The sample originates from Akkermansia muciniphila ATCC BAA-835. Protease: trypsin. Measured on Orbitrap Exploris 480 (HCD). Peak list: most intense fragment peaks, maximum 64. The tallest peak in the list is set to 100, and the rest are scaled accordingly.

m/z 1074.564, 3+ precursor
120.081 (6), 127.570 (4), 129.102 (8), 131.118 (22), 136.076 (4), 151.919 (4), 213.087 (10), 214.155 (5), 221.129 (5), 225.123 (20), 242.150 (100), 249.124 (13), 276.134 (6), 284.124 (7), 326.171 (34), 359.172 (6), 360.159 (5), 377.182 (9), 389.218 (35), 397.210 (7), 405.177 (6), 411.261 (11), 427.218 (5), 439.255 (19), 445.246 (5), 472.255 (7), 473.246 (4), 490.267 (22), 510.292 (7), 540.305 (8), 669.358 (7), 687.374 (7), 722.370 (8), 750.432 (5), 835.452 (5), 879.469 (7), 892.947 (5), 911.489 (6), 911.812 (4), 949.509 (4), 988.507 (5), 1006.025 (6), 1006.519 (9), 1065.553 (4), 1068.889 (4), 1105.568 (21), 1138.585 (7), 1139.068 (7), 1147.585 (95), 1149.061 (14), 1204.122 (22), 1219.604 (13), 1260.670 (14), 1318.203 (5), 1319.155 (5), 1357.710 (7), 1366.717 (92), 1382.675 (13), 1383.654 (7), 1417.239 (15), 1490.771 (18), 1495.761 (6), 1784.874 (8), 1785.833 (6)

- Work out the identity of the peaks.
  750.432 [y6] | 879.469 [y7] | 1105.568 [y9] | 1219.604 [y10] | 1382.675 [y11] | 1495.761 [y12] | 1784.874 [y15] | 892.947 [y15^2] | 1006.025 [y17^2] | 1147.585 [y20^2] | 1204.122 [y21^2] | 1260.670 [y22^2] | 1318.203 [y23^2] | 1366.717 [y24^2] | 1417.239 [y25^2] | 1490.771 [y26^2] | 242.150 [b2] | 389.218 [b3] | 490.267 [b4] | 129.102 [y1-H2O] | 1138.585 [y20-H2O^2] | 1139.068 [y20-NH3^2] | 1357.710 [y24-H2O^2] | 225.123 [b2-NH3] | 472.255 [b4-H2O] | 473.246 [b4-NH3] | 911.489 [b8-NH3] | 214.155 [a2] | 1068.889 [prec-NH3^3] | 213.087 [internal PD] | 221.129 [internal FT-CO] | 249.124 [internal FT] | 276.134 [internal QF] | 284.124 [internal PAD] | 326.171 [internal PDL] | 359.172 [internal QFT-H2O] | 377.182 [internal QFT] | 397.210 [internal LPAD] | 427.218 [internal TPDL] | 439.255 [internal PDLL] | 510.292 [internal PADLL] | 120.081 [imm F] | 136.076 [imm Y] | 1006.519 [y17^2 M+1]

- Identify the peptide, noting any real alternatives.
  IQFTPDLLPADLLGTMIYNPEERQFTAK
Est. probability: 0.99

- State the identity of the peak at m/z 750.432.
  That peak, m/z 750.432, is y6: the last 6 residues (RQFTAK), charge 1+.

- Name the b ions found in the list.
  b2, b3 and b4.

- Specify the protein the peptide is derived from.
  ATPase associated with various cellular activities AAA_3 (Amuc_1781, B2UMP3), residues 76 to 103.

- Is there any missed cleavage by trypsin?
  After R23; 1 in total.